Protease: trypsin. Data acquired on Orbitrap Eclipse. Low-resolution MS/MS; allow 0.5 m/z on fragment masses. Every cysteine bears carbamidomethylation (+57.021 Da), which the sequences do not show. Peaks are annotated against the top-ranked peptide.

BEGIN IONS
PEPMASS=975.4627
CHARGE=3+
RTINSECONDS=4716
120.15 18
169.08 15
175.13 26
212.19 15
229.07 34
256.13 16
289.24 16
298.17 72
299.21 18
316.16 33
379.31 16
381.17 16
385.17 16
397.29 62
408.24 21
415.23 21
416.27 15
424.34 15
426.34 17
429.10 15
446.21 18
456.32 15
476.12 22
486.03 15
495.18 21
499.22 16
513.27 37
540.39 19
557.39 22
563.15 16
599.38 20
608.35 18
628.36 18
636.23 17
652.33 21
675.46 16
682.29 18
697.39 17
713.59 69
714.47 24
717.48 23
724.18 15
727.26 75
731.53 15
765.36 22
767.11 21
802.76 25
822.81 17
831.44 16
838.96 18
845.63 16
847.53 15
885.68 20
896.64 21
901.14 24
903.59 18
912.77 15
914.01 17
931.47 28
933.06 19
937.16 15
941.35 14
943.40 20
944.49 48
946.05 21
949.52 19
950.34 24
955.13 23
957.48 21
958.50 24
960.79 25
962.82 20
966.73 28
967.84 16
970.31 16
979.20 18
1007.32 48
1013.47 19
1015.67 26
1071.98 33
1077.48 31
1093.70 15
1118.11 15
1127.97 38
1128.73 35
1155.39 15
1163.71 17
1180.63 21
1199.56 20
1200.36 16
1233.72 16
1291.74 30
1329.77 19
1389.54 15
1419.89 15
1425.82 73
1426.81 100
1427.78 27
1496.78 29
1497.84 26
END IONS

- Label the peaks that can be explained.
  408.24: y3, 495.18: y4, 608.35: y5, 1425.82: y13, 713.59: y13++, 1496.78: y14, 885.68: y16++, 949.52: y17++, 1007.32: y18++, 1127.97: y20++, 1163.71: y21++, 229.07: b2, 316.16: b3, 415.23: b4, 599.38: b6, 289.24: y2-H2O, 212.19: b2-NH3, 298.17: b3-H2O, 397.29: b4-H2O, 652.33: b7-H2O, 120.15: immonium F, 1497.84: y14 13C

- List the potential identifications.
  NNSVLAALEDQCLAPGGSDEKFLSTCK
Conf.: very high